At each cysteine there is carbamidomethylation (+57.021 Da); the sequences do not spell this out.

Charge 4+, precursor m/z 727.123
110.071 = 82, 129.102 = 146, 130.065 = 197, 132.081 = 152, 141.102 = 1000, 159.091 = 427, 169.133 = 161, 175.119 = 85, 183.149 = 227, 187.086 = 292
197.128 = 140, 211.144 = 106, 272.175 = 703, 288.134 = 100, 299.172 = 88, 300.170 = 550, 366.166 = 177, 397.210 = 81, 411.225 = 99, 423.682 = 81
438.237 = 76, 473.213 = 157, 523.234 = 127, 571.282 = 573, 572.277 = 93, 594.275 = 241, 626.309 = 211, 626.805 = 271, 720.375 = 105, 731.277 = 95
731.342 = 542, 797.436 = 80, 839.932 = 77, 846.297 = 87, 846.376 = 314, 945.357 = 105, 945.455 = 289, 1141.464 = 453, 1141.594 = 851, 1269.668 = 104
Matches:
- LWTN[Deamidated]GPIADKLQQGLQPVVDHATCSR (40%)
- LWTNGPIADKLQQGLQ[Deamidated]PVVDHATCSR (15%)
- LWTNGPIADKLQ[Deamidated]QGLQPVVDHATCSR (10%)
- LWTNGPIADKLQQ[Deamidated]GLQPVVDHATCSR (10%)
Localization is not certain.
Source protein: Chymotrypsin-C (CTRC, Q99895) | Position in protein: 163-188 | Species: Homo sapiens
Peak annotations for the leading candidate:
110.071 = 82 "Imm-H", 129.102 = 146 "n/a", 130.065 = 197 "n/a", 132.081 = 152 "n/a", 141.102 = 1000 "n/a", 159.091 = 427 "Imm-W", 169.133 = 161 "n/a", 175.119 = 85 "y1", 183.149 = 227 "n/a", 187.086 = 292 "n/a"
197.128 = 140 "n/a", 211.144 = 106 "n/a", 272.175 = 703 "a2", 288.134 = 100 "n/a", 299.172 = 88 "int. QGL", 300.170 = 550 "b2", 366.166 = 177 "y6++", 397.210 = 81 "int. PIAD", 411.225 = 99 "int. PVVD", 423.682 = 81 "y7++"
438.237 = 76 "n/a", 473.213 = 157 "y8++", 523.234 = 127 "y4", 571.282 = 573 "y10++", 572.277 = 93 "n/a", 594.275 = 241 "y5", 626.309 = 211 "y11-H2O++", 626.805 = 271 "y11-H2O++ iso1", 720.375 = 105 "n/a", 731.277 = 95 "n/a"
731.342 = 542 "n/a", 797.436 = 80 "n/a", 839.932 = 77 "n/a", 846.297 = 87 "n/a", 846.376 = 314 "n/a", 945.357 = 105 "n/a", 945.455 = 289 "n/a", 1141.464 = 453 "n/a", 1141.594 = 851 "n/a", 1269.668 = 104 "n/a"

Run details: Organism: Homo sapiens. Sample conditions: clinical group: histologically normal; time: adult; material: pancreas; extract: SDS-PAGE gel protein fractionation; method: gel fractionation, LTQ Orbitrap Elite; fraction: 19. Protein cleavage by trypsin. Precursor fragmentation: HCD.